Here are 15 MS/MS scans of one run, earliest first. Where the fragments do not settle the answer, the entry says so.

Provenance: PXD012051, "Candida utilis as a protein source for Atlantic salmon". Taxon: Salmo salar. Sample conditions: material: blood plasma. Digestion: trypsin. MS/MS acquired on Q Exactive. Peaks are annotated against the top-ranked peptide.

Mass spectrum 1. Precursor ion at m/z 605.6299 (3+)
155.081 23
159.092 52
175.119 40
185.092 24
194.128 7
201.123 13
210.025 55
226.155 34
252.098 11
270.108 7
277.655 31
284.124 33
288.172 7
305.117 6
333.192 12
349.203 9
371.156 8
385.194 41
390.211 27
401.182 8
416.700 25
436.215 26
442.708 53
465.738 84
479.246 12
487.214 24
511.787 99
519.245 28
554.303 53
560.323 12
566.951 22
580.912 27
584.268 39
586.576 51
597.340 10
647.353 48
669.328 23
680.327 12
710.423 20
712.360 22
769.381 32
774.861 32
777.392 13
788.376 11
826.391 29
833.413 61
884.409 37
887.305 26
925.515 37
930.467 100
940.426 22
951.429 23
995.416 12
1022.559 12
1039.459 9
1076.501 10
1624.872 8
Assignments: y9 (930.467), y9²⁺ (465.738), y8 (833.413), b9²⁺ (442.708), imm W (159.092), y6 (647.353), b8²⁺ (385.194), b6 (584.268), b9 (884.409), internal-PK (226.155), b6-NH3²⁺ (284.124), b8 (769.381), y3 (390.211), internal-GP (155.081), y17³⁺ (566.951), b7 (712.360), y13²⁺ (680.327), y2 (333.192), y5 (560.323), b3-H2O (252.098), internal-PGES (371.156), b3 (270.108)
Suggested sequence: DGPKGEKGDPGESGLGWK with an M+1 precursor
Conf.: near certain
Competing matches: none
Modified residues: none
Protein: Complement C1q subcomponent subunit B (C1QB, C0HBS7)
Observed mass: 1813.868 Da (M+1 peak)

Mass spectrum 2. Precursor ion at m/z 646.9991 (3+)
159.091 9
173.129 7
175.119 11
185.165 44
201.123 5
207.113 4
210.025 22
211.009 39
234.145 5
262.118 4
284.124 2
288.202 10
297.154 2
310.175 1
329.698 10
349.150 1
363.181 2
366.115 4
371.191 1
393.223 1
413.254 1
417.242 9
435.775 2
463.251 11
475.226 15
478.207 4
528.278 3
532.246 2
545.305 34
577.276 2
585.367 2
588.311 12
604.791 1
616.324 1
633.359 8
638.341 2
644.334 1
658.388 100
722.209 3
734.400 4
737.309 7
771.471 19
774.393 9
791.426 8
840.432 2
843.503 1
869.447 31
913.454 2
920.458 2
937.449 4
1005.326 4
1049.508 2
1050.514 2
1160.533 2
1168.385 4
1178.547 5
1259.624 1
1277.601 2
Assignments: y16²⁺ (869.447), y4 (463.251), y8-NH3 (774.393), y6 (633.359), y8 (791.426), a2 (173.129), b2 (201.123), y2 (234.145), y11 (1178.547), y7 (734.400), y10 isotope (1050.514), y9 (920.458), y11-H2O (1160.533), y10 (1049.508), y12 (1277.601), y12-H2O (1259.624), b6-NH3 (644.334), y6-NH3 (616.324), internal-SFN (349.150)
Suggested sequence: LSFNAKVEEEGTGITQSK with an M+1 precursor
Conf.: near certain
Competing matches: none
Modified residues: none
Protein: Alpha-2-macroglobulin (LOC106580921, A0A1S3NRT6)
Observed mass: 1937.975 Da (M+1 peak)

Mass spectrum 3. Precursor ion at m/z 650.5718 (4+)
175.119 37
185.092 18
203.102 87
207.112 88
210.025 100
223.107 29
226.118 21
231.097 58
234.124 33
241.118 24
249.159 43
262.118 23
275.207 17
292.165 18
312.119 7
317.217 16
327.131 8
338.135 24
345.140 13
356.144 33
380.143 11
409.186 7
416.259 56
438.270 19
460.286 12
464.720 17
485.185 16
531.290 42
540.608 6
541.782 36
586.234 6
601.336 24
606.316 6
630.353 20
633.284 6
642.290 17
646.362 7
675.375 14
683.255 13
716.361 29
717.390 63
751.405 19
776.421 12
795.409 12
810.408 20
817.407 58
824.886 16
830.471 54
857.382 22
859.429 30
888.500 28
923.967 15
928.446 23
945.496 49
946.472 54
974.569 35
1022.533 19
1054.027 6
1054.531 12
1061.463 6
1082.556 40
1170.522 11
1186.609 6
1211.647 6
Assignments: a2 (203.102), y6 (717.390), b2 (231.097), y3 (416.259), y7 (830.471), y8 (945.496), y4 (531.290), y9 (1082.556), y1 (175.119), y9²⁺ (541.782), y14²⁺ (859.429), y5 (630.353), b3 (345.140), y17²⁺ isotope (1054.531), b3-H2O (327.131), internal-NFF (409.186), y17²⁺ (1054.027)
Suggested sequence: TENFFNKENTYKHDISVDIQR with an M+1 precursor
Conf.: very likely
Competing matches: none
Modified residues: none
Protein: Apolipoprotein B-100 (LOC106571178, A0A1S3M854)
Observed mass: 2598.258 Da (M+1 peak)

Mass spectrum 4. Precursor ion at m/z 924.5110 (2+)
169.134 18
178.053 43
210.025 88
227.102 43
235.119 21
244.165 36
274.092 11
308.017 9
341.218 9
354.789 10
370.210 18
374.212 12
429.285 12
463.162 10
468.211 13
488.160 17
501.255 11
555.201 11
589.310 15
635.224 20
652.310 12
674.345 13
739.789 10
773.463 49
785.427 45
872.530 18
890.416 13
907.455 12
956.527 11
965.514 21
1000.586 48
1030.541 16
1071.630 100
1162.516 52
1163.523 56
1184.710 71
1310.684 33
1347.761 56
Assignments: y9 (1071.630), y10 (1184.710), y11 (1347.761), y6 (773.463), y8 (1000.586), b4 (370.210), y7 (872.530), y3 (374.212), b5 (501.255)
Suggested sequence: AALNMYIAQVK(+57.02)LTAQR
Conf.: likely
Competing matches: none
Observed mass: 1847.007 Da

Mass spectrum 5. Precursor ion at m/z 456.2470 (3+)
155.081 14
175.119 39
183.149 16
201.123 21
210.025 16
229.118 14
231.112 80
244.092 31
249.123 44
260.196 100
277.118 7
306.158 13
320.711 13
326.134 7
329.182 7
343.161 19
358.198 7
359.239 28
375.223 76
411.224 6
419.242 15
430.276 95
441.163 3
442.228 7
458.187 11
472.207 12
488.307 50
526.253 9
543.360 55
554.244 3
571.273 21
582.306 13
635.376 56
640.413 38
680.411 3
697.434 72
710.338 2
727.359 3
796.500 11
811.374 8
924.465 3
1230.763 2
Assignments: y1 (175.119), y3 (419.242), y2 (306.158), y4 (582.306), y6 (811.374), b4 (329.182), y7 (924.465)
Suggested sequence: ASVALINDYIMR with an M+1 precursor
Conf.: very likely
Competing matches: none
Modified residues: none
Protein: Protein Z-dependent protease inhibitor (serpina10b, A0A1S3SPJ9)
Observed mass: 1365.719 Da (M+1 peak)

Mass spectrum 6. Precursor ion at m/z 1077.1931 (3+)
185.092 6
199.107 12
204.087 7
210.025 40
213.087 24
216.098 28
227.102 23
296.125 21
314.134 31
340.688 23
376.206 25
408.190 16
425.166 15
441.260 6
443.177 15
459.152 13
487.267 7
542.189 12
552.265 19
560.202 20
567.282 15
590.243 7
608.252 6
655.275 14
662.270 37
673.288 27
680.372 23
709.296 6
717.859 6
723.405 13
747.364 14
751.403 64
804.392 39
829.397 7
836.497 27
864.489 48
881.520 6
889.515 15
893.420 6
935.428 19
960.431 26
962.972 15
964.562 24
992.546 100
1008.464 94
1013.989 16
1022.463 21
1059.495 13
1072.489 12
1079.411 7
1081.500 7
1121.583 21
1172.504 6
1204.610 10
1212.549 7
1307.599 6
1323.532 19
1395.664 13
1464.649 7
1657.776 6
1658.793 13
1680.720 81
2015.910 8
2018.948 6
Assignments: y17²⁺ (962.972), y8 (889.515), y12 (1395.664), y14 isotope (1658.793), y14²⁺ (829.397), y14 (1657.776)
Suggested sequence: YAEENNGINVVTGPIFDNNYDGLRDTTVK with an M+1 precursor
Conf.: toss-up
Competing matches: YAEENN(+0.98)GINVVTGPIFDNNYDGLRDTTVK [long shot]
The 1 Da shift has two readings: isotope or deamidation.
Observed mass: 3228.557 Da (M+1 peak)

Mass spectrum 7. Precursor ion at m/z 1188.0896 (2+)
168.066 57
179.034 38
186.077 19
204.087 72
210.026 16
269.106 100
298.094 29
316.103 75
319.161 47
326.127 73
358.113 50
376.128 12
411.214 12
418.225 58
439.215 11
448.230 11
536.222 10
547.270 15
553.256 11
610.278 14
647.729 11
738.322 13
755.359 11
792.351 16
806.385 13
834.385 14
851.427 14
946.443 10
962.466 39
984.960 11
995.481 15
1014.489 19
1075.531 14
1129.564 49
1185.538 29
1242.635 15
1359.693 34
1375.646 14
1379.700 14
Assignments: b2 (269.106), b3 (326.127), y4 (418.225), y3 (319.161), y9 (962.466), y13 (1359.693), b11 (1185.538), b9 (1014.489), y7 (792.351), y5 (547.270), y10 (1075.531), b8 (851.427), b6 (610.278), b8-NH3 (834.385), b7 (738.322), a4 (411.214), b4 (439.215), b5 (553.256), b5-NH3 (536.222)
Suggested sequence: MHGINGQLYGNLLGLNMEVGDK with an M+2 precursor
Conf.: near certain
Competing matches: none
Modified residues: none
Protein: ferroxidase (cp, A0A1S3KL83)
Observed mass: 2374.165 Da (M+2 peak)

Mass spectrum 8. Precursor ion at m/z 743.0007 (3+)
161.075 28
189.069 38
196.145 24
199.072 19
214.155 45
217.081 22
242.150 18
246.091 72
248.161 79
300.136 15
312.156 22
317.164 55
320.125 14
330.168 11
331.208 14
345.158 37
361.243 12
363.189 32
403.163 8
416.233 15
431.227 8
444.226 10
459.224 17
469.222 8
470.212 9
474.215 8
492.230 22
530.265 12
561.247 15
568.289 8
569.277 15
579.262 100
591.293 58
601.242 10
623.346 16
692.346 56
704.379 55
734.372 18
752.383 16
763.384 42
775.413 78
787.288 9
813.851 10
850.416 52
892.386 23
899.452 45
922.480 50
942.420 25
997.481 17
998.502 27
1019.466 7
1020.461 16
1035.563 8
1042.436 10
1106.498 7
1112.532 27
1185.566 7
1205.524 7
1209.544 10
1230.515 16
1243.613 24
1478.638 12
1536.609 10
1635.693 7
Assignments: y5 (579.262), y2 (248.161), b3 (246.091), y6 (692.346), a4 (317.164), y8 (850.416), y7 (763.384), b2 (189.069), b4 (345.158), y3 (363.189), a2 (161.075), y17²⁺ (892.386), y4 (492.230), internal-ISE-H2O (312.156), internal-DT (217.081), internal-DT-H2O (199.072), y9 (997.481), b13 (1230.515), a5 (416.233), y5-H2O (561.247), internal-FGD (320.125), y14 (1478.638), internal-ISE (330.168), b5 (444.226), y4-H2O (474.215), y11 (1205.524)
Suggested sequence: GMGVVSAFGDTADFSAISEDTK + a sodium ion in place of a proton (+21.982 Da) (site open)
Conf.: very likely
Competing matches: none
Protein: Alpha-1-antitrypsin homolog (LOC106608112, A0A1S3SAE4)
Observed mass: 2225.980 Da

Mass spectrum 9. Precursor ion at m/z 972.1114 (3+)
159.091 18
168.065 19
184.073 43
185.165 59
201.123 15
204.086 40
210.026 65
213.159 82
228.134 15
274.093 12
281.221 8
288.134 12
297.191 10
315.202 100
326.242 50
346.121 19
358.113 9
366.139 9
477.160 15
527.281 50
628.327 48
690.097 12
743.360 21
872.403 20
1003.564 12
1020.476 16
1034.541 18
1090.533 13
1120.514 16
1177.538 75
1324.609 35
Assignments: y3 (315.202), b2 (213.159), y11 (1177.538), a2 (185.165), b3 (326.242), y5 (527.281), y6 (628.327), y12 (1324.609), y7 (743.360), y8 (872.403), imm W (159.091), y10 (1120.514), internal-LN (228.134), internal-MC(+57.02)AN (477.160), y2-NH3 (201.123), y3-H2O (297.191)
Suggested sequence: VIILNNWEMC(+57.02)ANMFGTFEDTPDPAK with an M+1 precursor
Conf.: toss-up
Competing matches: VIILNNWEMC(+57.02)AN(+0.98)MFGTFEDTPDPAK [long shot]; VIILN(+0.98)NWEMC(+57.02)ANMFGTFEDTPDPAK [long shot]; VIILNN(+0.98)WEMC(+57.02)ANMFGTFEDTPDPAK [long shot]
The 1 Da shift has two readings: isotope or deamidation.
Observed mass: 2913.312 Da (M+1 peak)

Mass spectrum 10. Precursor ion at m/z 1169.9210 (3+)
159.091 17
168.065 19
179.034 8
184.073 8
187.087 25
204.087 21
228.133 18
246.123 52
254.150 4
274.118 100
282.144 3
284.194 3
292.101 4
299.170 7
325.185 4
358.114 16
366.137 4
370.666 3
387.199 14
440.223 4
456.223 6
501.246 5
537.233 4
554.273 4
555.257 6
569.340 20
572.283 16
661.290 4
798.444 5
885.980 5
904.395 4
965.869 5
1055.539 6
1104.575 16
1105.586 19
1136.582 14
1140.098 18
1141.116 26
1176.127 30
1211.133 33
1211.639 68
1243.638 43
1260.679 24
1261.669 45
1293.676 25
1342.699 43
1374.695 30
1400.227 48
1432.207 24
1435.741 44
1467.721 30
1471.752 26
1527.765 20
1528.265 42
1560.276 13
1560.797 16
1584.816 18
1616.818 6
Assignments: b2 (274.118), a2 (246.123), y24-CH4SO²⁺ (1342.699), y22²⁺ (1243.638), y28-CH4SO²⁺ (1528.265), y24²⁺ (1374.695), y26²⁺ (1467.721), y25²⁺ (1432.207), y5 (569.340), y4-NH3²⁺ (228.133), y29-CH4SO²⁺ (1584.816), imm W (159.091), b5 (572.283), b3 (387.199), y28²⁺ (1560.276), internal-LNA (299.170), b5-NH3 (555.257), y29²⁺ (1616.818), y18²⁺ (1055.539), b4 (501.246), b5-H2O (554.273), b8-NH3 (904.395)
Suggested sequence: SWLNAADYVAAAYFQSSLNN(+0.98)SVLFM(+15.99)RPLPSR with an M+2 precursor
Conf.: toss-up
Competing matches: SWLNAADYVAAAYFQSSLN(+0.98)NSVLFM(+15.99)RPLPSR with an M+2 precursor [long shot]; SWLNAADYVAAAYFQ(+0.98)SSLNNSVLFM(+15.99)RPLPSR with an M+2 precursor [long shot]
Protein: Protein LEG1 homolog (LOC106607754, A0A1S3S853)
Observed mass: 3506.741 Da (M+2 peak)

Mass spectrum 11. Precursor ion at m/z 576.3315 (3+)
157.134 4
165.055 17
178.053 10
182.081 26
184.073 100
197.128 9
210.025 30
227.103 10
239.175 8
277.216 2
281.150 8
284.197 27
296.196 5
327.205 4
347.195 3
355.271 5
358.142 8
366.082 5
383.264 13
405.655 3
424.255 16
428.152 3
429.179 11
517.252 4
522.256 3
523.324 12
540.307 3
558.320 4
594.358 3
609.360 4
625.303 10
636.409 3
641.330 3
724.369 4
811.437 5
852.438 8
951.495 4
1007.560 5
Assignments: b3 (284.197), y1 (182.081), internal-PVVQ (424.255), b4 (383.264), internal-PVVQV (523.324), internal-PEMA (429.179), internal-PEMAPV (625.303), internal-PEM (358.142), y2 (281.150), b10 (1007.560), a4 (355.271), b8 (811.437), internal-VVP (296.196), a2 (157.134), internal-VVQ (327.205), b6 (609.360), internal-PVVQVL (636.409)
Suggested sequence: LAVVPEMAPVVQVLVY
Conf.: very likely
Competing matches: none
Modified residues: none
Protein: Alpha-2-macroglobulin (LOC106580921, A0A1S3NRT6)
Observed mass: 1725.973 Da

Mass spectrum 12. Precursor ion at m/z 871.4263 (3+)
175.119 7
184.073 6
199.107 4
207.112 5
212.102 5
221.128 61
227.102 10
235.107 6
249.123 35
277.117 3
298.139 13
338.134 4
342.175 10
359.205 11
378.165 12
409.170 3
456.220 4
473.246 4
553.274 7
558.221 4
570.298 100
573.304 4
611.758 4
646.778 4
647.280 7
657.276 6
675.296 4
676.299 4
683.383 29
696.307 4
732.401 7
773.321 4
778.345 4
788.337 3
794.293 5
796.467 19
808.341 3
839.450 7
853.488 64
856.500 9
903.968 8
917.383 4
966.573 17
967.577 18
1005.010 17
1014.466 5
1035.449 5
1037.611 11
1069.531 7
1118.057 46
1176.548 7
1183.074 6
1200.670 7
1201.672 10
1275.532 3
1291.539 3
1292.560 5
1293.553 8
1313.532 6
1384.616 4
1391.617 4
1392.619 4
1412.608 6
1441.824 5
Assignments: y5 (570.298), y8 (853.488), a2 (221.128), y21²⁺ (1118.057), b2 (249.123), y6 (683.383), y7 (796.467), y9 isotope (967.577), y9 (966.573), y19²⁺ (1005.010), internal-PEA (298.139), b3 (378.165), y3 (359.205), y10 (1037.611), internal-EP (227.102), y11 isotope (1201.672), y3-NH3 (342.175), y17²⁺ (903.968), y5-NH3 (553.274), y1 (175.119), y11 (1200.670), y16²⁺ (839.450), y20²⁺ (1069.531), internal-YA (235.107), b12 (1313.532), b13 (1412.608), internal-YA-CO (207.112), y14 (1441.824), internal-PN (212.102), internal-EP-CO (199.107), y4 (473.246), internal-PEAME (558.221), b6 (675.296), y4-NH3 (456.220), internal-FE (277.117)
Suggested sequence: TFEPEAMEVDAAVYALGLLPNPSR with a sodium ion in place of a proton (+21.982 Da) (unlocalised)
Conf.: very likely
Competing matches: none
Protein: Apolipoprotein B-100 (LOC106571178, A0A1S3M854)
Observed mass: 2611.257 Da

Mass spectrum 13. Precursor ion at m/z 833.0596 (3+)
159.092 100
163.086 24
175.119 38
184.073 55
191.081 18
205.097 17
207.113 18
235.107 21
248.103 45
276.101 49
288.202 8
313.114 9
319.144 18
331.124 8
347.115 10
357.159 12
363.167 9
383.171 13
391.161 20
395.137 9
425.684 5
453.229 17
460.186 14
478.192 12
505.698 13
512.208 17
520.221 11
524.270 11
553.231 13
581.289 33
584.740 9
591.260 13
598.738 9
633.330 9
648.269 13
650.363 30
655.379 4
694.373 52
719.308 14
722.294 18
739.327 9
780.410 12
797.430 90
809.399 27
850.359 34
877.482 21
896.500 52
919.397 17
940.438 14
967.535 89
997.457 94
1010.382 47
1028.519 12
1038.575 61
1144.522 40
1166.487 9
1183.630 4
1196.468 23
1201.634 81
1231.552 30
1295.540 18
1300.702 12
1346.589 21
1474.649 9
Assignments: imm W (159.092), y6 (797.430), y8 (967.535), y10 (1201.634), y9 (1038.575), y7 (896.500), b8 (1010.382), y1 (175.119), b7 (850.359), y5 (650.363), b9 (1196.468), internal-YA (235.107), b10 (1295.540), internal-YA-CO (207.113), b6 (722.294), internal-PVC(+57.02)YA (591.260), internal-PVC(+57.02) (357.159), y6-NH3 (780.410), y11 (1300.702), internal-PVC(+57.02)Y (520.221), internal-C(+57.02)W (347.115), internal-YAQ (363.167), internal-C(+57.02)YA (395.137), y5-NH3 (633.330), y2 (288.202), y10-H2O (1183.630)
Suggested sequence: MPVC(+57.02)YAQC(+57.02)WVYAAVFNTFLR with an M+1 precursor
Conf.: near certain
Competing matches: none
Modified residues: carbamidomethylation on C4 and carbamidomethylation on C8
Protein: protein-glutamine gamma-glutamyltransferase (F13A, C0H9Z9)
Observed mass: 2496.157 Da (M+1 peak)

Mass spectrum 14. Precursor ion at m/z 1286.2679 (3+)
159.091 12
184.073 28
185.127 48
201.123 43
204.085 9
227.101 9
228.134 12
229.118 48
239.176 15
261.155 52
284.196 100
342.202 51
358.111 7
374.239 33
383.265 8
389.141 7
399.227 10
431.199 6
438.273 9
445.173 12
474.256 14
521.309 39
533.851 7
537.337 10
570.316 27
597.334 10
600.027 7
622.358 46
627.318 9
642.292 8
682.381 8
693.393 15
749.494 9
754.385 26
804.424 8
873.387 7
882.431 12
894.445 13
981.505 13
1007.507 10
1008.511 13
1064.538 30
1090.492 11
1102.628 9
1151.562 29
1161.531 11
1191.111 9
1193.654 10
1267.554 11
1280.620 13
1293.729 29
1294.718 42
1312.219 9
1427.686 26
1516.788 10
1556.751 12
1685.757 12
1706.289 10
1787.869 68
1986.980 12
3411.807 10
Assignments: internal-ILG (284.196), y2 (261.155), b3 (342.202), b2 (229.118), y5 (622.358), a2 (201.123), y4 (521.309), y3 (374.239), y10 (1064.538), y11 (1151.562), y13 (1427.686), y6 (693.393), y12 (1280.620), y9 isotope (1008.511), y15 (1685.757), y14 (1556.751), imm W (159.091), y9 (1007.507), internal-ILGD (399.227), y7-NH3 (804.424)
Suggested sequence: DIILGDDGSYSYVLSGNTWLEEFESGGEQATFLNK with an M+2 precursor
Conf.: likely
Competing matches: DIILGDDGSYSYVLSGN(+0.98)TWLEEFESGGEQATFLNK with an M+1 precursor [long shot]
The 1 Da shift has two readings: isotope or deamidation.
Protein: Complement C3 (LOC106569365, A0A1S3LZ12)
Observed mass: 3855.782 Da (M+2 peak)

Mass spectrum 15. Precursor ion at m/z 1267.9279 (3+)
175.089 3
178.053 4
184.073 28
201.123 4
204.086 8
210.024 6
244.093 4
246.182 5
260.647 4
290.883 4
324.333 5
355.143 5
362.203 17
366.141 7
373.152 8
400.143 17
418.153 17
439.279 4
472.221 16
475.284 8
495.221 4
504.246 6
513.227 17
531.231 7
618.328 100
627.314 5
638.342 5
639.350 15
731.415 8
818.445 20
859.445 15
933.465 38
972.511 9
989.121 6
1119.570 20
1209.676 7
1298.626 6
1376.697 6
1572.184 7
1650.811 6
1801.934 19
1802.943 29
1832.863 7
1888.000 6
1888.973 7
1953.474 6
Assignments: y6 (618.328), y9 (933.465), y11 (1119.570), y8 (818.445), internal-PGSMV (472.221), y7 (731.415), internal-PGSM (373.152), y17-NH3 (1832.863), y13 (1376.697), y5-NH3 (504.246), y2 (246.182)
Suggested sequence: GSDNDASMTAFVLIAMQEASLLC(+57.02)EQSVN(+0.98)SLPGSMVK
Conf.: toss-up
Competing matches: none
Observed mass: 3800.762 Da